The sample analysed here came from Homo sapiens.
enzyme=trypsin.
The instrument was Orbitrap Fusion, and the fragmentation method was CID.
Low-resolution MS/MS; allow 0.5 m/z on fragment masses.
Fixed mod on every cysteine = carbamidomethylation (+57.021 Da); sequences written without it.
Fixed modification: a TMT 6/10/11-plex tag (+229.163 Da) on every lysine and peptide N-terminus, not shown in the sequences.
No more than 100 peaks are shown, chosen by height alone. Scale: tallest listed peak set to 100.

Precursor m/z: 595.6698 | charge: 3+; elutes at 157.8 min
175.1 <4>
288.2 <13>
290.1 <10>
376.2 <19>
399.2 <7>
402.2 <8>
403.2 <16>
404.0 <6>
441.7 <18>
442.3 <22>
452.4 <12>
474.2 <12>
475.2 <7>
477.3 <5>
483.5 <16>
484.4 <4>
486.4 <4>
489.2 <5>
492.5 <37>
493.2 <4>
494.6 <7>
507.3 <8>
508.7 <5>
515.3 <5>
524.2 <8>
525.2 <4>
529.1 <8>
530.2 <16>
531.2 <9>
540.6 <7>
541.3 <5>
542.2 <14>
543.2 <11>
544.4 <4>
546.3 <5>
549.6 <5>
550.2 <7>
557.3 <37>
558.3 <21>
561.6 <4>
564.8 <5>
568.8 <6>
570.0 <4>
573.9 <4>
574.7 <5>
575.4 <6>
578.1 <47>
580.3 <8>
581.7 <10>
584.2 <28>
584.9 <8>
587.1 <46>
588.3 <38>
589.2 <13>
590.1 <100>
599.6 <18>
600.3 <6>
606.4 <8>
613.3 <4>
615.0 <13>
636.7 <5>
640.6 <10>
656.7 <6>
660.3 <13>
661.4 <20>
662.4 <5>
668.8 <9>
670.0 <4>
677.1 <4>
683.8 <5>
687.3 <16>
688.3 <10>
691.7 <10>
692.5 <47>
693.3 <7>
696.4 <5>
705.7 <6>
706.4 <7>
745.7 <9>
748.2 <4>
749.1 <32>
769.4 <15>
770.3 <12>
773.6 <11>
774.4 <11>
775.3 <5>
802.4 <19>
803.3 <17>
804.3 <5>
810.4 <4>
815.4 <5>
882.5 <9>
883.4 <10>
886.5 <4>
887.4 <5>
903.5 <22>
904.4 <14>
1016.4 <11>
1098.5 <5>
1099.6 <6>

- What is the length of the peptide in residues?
  Number of residues: 14.

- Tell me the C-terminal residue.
  Arginine (R).

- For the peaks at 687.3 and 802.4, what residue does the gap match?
  With a residue mass of 115.0, aspartate (D) matches the gap of 115.1.

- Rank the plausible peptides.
  ITIPDLTDVNAIDR (near certain, 99%)

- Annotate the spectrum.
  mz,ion
175.1,y1
290.1,y2
403.2,y3
404.0,y3 M+1
452.4,y8 2+
474.2,y4
492.5,b7 2+
508.7,y9 2+
557.3,b3
588.3,y5
589.2,y5 M+1
599.6,b9 2+
615.0,y11 2+
687.3,y6
688.3,y6 M+1
769.4,b5
802.4,y7
882.5,b6
903.5,y8
904.4,y8 M+1
1016.4,y9
1098.5,b8

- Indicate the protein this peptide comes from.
  Gamma-aminobutyric acid receptor subunit beta-2 (GABRB2, P47870), residues 476 to 489.